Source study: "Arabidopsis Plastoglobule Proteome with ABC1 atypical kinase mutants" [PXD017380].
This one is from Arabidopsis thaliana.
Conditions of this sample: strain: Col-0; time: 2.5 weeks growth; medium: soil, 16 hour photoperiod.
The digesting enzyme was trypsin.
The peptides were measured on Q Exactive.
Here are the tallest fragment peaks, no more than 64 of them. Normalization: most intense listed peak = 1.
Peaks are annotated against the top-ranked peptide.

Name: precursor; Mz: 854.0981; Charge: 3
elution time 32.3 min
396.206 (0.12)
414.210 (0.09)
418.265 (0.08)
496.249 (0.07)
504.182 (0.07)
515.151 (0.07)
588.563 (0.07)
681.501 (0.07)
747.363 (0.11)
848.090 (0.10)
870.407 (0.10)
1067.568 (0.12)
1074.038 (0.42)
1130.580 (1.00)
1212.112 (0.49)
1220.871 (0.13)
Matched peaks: b3-H2O = 396.206; b3 = 414.210; y4 = 418.265; b13(2+) = 747.363; parent-H2O(3+) = 848.090; b15-H2O(2+) = 870.407; y10 = 1067.568; y20(2+) = 1074.038; y21(2+) = 1130.580; y22(2+) = 1212.112
Best candidate: HYISSTAERDGYLYTINASTLGK (0.60)